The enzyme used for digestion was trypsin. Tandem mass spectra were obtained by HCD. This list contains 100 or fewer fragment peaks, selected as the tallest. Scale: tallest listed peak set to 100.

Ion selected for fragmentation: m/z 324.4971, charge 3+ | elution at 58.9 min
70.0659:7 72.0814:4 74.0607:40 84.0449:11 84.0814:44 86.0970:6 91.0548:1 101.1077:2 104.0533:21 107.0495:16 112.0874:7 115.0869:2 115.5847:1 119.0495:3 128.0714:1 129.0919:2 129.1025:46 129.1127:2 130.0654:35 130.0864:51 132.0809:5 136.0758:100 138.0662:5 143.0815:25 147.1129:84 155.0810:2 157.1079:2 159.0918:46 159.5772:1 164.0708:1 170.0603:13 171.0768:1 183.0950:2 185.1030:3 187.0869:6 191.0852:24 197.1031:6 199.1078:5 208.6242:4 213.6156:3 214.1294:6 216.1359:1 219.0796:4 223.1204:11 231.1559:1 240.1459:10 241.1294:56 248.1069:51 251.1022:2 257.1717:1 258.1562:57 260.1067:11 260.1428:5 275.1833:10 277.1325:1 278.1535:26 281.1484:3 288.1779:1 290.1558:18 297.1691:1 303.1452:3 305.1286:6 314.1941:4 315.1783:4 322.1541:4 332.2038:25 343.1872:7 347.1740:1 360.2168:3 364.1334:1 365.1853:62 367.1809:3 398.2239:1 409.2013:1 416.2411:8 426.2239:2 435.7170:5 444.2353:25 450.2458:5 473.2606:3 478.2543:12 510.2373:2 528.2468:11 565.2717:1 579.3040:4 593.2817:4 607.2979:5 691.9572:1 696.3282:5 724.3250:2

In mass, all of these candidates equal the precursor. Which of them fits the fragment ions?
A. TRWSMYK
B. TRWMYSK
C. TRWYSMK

C = TRWYSMK.

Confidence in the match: 0.99
Peak labels: y1++ at 74.0607; imm(K-NH3) at 84.0814; imm(K) at 101.1077; imm(M) at 104.0533; imm(R-NH3) at 112.0874; y1-H2O at 129.1025; imm(R) at 129.1127; y1-NH3 at 130.0864; imm(Y) at 136.0758; y1 at 147.1129; imm(W) at 159.0918; y3++ at 183.0950; internal SM-CO at 191.0852; b3-H2O++ at 213.6156; internal SM at 219.0796; b2-H2O at 240.1459; b2-NH3 at 241.1294; internal YS at 251.1022; b2 at 258.1562; y2-H2O at 260.1428; y2 at 278.1535; internal RW at 343.1872; y3-H2O at 347.1740; y3 at 365.1853; a3 at 416.2411; b3-H2O at 426.2239; y6++ at 435.7170; b3 at 444.2353; y4-H2O at 510.2373; y4 at 528.2468; a4 at 579.3040; internal RWYS at 593.2817; b4 at 607.2979